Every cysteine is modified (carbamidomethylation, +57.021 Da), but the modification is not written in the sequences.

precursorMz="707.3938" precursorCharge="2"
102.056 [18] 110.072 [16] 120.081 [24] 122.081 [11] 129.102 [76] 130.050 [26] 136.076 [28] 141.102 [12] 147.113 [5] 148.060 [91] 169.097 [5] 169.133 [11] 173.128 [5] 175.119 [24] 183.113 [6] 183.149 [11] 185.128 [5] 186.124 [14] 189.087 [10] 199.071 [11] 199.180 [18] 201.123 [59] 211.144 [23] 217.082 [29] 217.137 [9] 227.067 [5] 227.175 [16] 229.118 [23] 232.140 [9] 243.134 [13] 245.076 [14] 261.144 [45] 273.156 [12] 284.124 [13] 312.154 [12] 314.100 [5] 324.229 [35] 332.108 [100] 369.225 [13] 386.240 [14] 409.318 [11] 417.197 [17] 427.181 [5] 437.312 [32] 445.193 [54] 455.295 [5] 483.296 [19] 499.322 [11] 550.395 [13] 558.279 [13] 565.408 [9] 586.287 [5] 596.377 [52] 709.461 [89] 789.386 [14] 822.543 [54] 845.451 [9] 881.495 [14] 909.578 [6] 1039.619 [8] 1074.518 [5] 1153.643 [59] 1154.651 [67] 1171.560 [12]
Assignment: SGKPLLIISEDIE
Reliability: very high
Competing matches: none
Mass error: -2.3 ppm
Observed mass: 1412.773 Da
Residues whose order the peaks leave open: S1-K3, P4-L5, E10-D11
Peak annotations:
E immonium: 102.06
y1-H2O: 130.05
y1: 148.06
y2-H2O: 243.13
y2: 261.14
b3: 273.16
internal SED-H2O: 314.10
internal PLL: 324.23
internal SED: 332.11
internal PLLI: 437.31
internal ISED: 445.19
b9 2+: 455.30
b5: 483.30
internal PLLII: 550.40
b6: 596.38
b7: 709.46
b8: 822.54
b9: 909.58
b11: 1153.64
b11 isotope: 1154.65

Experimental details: Recorded for this sample: organism: cyanobacterial consortium (Candidatus Phormidium alkaliphilum with heterotrophic bacteria); material: cell pellet; treatment: 13C-bicarbonate (2% 13C); setting: stirred photobioreactor, 16:8 h light:dark. enzyme=trypsin. The instrument was Q Exactive, and the fragmentation method was HCD.